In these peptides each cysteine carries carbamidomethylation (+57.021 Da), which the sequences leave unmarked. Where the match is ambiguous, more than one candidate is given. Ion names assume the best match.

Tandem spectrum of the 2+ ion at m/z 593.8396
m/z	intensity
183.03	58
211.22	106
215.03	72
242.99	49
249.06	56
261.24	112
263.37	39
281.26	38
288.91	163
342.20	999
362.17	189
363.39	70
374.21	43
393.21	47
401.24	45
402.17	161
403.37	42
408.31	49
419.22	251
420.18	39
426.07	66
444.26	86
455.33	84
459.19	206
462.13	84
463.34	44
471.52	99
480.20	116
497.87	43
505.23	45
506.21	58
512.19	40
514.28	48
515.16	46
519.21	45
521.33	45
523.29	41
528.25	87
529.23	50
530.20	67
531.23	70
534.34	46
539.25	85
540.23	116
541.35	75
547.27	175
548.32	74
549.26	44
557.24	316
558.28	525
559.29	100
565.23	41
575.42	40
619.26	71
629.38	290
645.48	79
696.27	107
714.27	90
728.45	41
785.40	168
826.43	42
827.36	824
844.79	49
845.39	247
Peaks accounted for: 342.20: y3, 455.33: y4, 629.38: y6, 728.45: y7, 785.40: y8, 402.17: b3, 459.19: b4, 558.28: b5, 845.39: b8, 540.23: b5-H2O, 714.27: b7-H2O, 827.36: b8-H2O, 261.24: a2, 374.21: a3, 559.29: b5 iso1
Top hit: [Delta:H(2)C(2)]-DFIGVSSIPLL (confidence 0.85)
Mass error: +0.1 ppm; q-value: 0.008

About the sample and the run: Species: Schizosaccharomyces pombe OY26. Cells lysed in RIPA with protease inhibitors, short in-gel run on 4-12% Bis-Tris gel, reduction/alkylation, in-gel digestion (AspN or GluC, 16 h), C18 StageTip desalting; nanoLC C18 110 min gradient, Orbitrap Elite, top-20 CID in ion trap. The sample: strain: oy26; material: whole cell lysate; extract: in-gel digest with AspN. Protein digestion was performed with Asp-N. The fragmentation method was CID, and the measurements were made on LTQ Orbitrap Elite. Fragment m/z values are accurate only to about 0.5.